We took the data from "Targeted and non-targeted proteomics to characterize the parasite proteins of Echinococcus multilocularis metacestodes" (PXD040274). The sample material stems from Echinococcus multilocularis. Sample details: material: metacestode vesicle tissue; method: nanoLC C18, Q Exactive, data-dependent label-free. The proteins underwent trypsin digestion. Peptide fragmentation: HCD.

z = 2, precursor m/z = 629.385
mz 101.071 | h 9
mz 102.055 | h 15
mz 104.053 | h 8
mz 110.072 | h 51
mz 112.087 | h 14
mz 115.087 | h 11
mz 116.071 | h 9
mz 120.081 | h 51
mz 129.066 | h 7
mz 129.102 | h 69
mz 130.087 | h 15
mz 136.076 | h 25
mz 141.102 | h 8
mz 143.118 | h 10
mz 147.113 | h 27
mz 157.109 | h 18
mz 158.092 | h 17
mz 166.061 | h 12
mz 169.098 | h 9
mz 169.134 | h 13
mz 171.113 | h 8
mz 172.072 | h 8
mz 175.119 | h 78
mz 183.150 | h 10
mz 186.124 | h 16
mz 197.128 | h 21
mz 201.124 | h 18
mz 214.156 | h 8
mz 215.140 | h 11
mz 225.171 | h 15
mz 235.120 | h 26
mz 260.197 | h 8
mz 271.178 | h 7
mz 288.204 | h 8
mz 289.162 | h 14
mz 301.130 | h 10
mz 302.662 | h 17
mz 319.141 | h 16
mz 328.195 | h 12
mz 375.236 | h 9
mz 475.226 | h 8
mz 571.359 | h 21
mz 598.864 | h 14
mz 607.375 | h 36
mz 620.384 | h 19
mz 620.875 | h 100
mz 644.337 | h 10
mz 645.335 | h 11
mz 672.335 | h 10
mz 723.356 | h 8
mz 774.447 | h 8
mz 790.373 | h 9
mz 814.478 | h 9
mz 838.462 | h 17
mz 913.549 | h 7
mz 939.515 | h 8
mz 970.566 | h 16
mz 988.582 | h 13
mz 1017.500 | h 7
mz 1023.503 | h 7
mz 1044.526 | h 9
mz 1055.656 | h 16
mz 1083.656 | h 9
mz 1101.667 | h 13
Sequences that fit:
  RLTLTQTVGIR | 0.99
Molecular formula: C54H100N18O16 | Monoisotopic mass: 1256.7565 Da | Matched intensity: 34% | Backbone bonds with an ion: 7 of 10 | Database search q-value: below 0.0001 | From protein: glutamine--tRNA ligase (EmuJ_000248300, A0A087W1R7) | Location: 417-427 | Neutral mass: 1256.755 Da
Fragment matches: parent-NH3^2 620.875, y(1) 175.119, parent-H2O^2 620.384, y(1)-H2O 157.109, y(1)-NH3 158.092, b(9) 970.566, a(10) 1055.656, imm(R-NH3) 112.087, y(10) 1101.667, y(9) 988.582, y(3)-NH3 328.195, b(7) 814.478, b(10) 1083.656, imm(Q) 101.071, y(7) 774.447, y(2) 288.204, y(2)-NH3 271.178, b(8) 913.549